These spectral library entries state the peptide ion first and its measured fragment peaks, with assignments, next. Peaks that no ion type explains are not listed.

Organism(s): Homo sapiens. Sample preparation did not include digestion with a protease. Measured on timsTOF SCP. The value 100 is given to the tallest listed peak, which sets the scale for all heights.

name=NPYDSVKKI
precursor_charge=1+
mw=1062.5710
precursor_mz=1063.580
257.196:6% <int KK>
376.153:39% <int PYD>
388.295:23% <y3>
463.181:6% <int PYDS>
472.190:6% <b4-H2O>
473.158:10% <b4-NH3>
487.359:9% <y4>
490.194:10% <b4>
556.382:17% <y5-H2O>
559.211:68% <b5-H2O>
574.392:33% <y5>
577.225:50% <b5>
648.292:12% <a6>
658.280:100% <b6-H2O>
676.284:17% <b6>
689.420:26% <y6>
690.340:7% <int PYDSVK>
786.381:6% <b7-H2O>
804.395:65% <b7>
852.489:15% <y7>
931.515:6% <y8-H2O>
932.492:81% <b8>
949.541:8% <y8>
1046.570:61% <prec-NH3>
Estimated confidence: very high

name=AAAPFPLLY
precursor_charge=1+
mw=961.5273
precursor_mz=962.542
211.146:4% <int PL>
295.161:3% <y2>
311.174:4% <b4>
324.233:14% <int PLL>
358.210:2% <int FPL>
408.245:3% <y3>
413.221:3% <int APFP>
430.247:6% <a5>
455.270:28% <int PFPL>
458.239:3% <b5>
505.303:100% <y4>
555.296:12% <b6>
568.350:38% <int PFPLL>
652.374:6% <y5>
668.379:18% <b7>
749.427:62% <y6>
753.471:15% <a8>
781.462:24% <b8>
782.476:4% <b8 isotope>
820.464:12% <y7>
945.522:4% <prec-NH3>
Estimated confidence: very high

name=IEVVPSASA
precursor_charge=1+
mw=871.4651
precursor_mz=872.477
238.121:2% <int PSA-H2O>
243.139:2% <b2>
248.127:2% <y3>
256.134:1% <int PSA>
342.205:29% <b3>
413.278:6% <a4>
414.206:1% <y5-H2O>
432.212:100% <y5>
441.274:13% <b4>
531.281:16% <y6>
625.350:2% <b6>
630.344:4% <y7>
678.386:4% <b7-H2O>
696.395:23% <b7>
759.384:2% <y8>
783.428:7% <b8>
854.463:6% <prec-H2O>
Estimated confidence: very high